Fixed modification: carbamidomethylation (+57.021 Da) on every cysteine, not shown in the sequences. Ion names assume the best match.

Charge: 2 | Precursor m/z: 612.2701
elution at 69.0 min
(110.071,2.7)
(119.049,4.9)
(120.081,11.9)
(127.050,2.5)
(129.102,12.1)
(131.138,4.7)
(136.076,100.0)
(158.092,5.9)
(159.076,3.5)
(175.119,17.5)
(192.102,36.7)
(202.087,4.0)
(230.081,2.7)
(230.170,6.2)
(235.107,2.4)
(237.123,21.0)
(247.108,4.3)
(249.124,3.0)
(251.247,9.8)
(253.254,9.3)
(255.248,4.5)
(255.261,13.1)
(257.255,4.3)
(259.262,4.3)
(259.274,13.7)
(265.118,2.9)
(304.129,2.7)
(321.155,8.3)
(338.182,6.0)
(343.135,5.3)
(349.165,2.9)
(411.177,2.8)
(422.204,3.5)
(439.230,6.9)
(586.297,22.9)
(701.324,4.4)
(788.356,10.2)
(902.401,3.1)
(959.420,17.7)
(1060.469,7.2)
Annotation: 120.08 (imm F), 136.08 (imm Y), 158.09 (y1-NH3), 159.08 (internal TG), 175.12 (y1), 237.12 (a2), 247.11 (b2-H2O), 249.12 (internal FT), 265.12 (b2), 304.13 (b3-H2O), 321.16 (y2-NH3), 338.18 (y2), 422.20 (y3-NH3), 439.23 (y3), 586.30 (y4), 701.32 (y5), 788.36 (y6), 902.40 (y7), 959.42 (y8), 1060.47 (y9)
Potential peptides:
* YTGNSDFTYR, almost certain, 99%
Formula: C54H74N14O19 | Calculated mass: 1222.5255 Da | Precursor mass error: +0.1 ppm | Share of listed intensity explained: 64% | Bonds covered: 9 of 9 | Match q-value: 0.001 | Protein: Uncharacterized protein (MGAL_10B054671, A0A8B6E647) | Protein's organism: Mytilus galloprovincialis | Precursor neutral mass: 1222.526 Da | Stretches of unproven order: none

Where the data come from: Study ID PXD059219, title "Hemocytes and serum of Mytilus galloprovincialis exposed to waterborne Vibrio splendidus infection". The sample was obtained from Mytilus galloprovincialis. The sample: run type: fraction series; material: hemocytes; tmt mix: 5 control and 5 Vibrio splendidus infected pools; fraction: high pH fraction 1. Digested with trypsin. What were the spectra measured on? LTQ Orbitrap Elite.